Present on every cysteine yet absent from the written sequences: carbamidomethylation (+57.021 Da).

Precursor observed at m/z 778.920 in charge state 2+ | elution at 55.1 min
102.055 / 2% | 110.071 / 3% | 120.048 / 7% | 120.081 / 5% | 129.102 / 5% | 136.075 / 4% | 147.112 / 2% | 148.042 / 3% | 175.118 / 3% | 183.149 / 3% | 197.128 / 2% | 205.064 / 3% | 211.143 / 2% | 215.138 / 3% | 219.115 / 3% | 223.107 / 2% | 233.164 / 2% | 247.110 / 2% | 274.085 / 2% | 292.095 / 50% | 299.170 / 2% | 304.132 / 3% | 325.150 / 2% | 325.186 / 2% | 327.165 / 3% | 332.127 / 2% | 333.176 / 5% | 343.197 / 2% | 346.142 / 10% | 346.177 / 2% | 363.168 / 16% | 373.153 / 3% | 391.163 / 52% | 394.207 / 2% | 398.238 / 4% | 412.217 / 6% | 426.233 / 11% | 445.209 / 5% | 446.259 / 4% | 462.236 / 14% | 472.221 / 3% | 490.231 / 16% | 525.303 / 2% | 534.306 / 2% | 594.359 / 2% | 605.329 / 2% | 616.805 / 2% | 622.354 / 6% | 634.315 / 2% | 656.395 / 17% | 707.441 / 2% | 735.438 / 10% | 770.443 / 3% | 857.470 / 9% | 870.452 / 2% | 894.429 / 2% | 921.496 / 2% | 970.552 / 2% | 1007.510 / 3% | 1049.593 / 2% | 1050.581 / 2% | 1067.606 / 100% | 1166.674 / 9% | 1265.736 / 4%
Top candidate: SGM[+15.9949]VVPISNPLIGEK
Chance of being right: 99%
Modifications: oxidation on M3; Molecular formula: C68H117N17O22S; Calculated mass: 1555.8280 Da; Explained intensity: 81%; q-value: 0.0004; Cleavage: one end was not made by the enzyme
Fragment ions: 102.055 (imm(E)) | 129.102 (y1-H2O) | 147.112 (y1) | 183.149 (internal PI-CO) | 197.128 (internal VP) | 205.064 (internal GM[+15.9949]) | 211.143 (internal PI) | 219.115 (internal M[+15.9949]V-CO) | 247.110 (internal M[+15.9949]V) | 274.085 (b3-H2O) | 292.095 (b3) | 304.132 (internal GM[+15.9949]V) | 325.186 (internal NPL) | 327.165 (b4-CH4SO) | 333.176 (y3) | 346.177 (internal M[+15.9949]VV) | 363.168 (a4) | 373.153 (b4-H2O) | 391.163 (b4) | 412.217 (internal PISN) | 426.233 (b5-CH4SO) | 446.259 (y4) | 462.236 (a5) | 472.221 (b5-H2O) | 490.231 (b5) | 525.303 (y10-H2O++) | 534.306 (y10++) | 622.354 (internal PISNPL) | 656.395 (y6) | 770.443 (y7) | 857.470 (y8) | 970.552 (y9) | 1049.593 (y10-H2O) | 1050.581 (y10-NH3) | 1067.606 (y10) | 1166.674 (y11) | 1265.736 (y12)

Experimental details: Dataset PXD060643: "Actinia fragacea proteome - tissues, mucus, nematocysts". Sample organism: Actinia fragacea. Conditions of this sample: material: nematocysts; extract: SDT buffer protein extract, trypsin digest. Enzyme used for proteolysis: trypsin. The mass spectrometer was Q Exactive HF.